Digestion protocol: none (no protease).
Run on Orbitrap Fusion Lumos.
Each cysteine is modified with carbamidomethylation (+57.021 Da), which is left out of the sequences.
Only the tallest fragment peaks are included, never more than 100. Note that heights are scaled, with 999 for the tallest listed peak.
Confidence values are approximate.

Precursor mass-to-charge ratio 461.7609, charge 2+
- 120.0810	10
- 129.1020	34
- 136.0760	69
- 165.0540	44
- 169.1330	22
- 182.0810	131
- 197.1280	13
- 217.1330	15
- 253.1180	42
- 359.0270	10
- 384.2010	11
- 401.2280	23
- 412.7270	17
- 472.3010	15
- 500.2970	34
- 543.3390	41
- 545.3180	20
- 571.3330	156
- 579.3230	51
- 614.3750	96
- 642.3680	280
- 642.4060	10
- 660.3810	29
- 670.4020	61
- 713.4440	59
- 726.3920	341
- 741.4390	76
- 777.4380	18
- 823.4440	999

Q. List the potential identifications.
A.
* VPFRVAAY (confident)

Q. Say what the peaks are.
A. 120.0810 [imm(F)]; 136.0760 [imm(Y)]; 169.1330 [a2]; 182.0810 [y1]; 197.1280 [b2]; 253.1180 [y2]; 401.2280 [int. PFR]; 472.3010 [a4]; 500.2970 [b4]; 571.3330 [int. PFRVA]; 579.3230 [y5]; 642.3680 [int. PFRVAA]; 642.4060 [a6]; 670.4020 [b6]; 713.4440 [a7]; 726.3920 [y6]; 741.4390 [b7]; 823.4440 [y7]

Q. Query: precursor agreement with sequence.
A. m/z (calc) = 461.7609; error = 0.0 ppm.

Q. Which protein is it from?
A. Bifunctional 3'-phosphoadenosine 5'-phosphosulfate synthase 1 (PAPSS1, O43252, Homo sapiens), residues 558 to 565.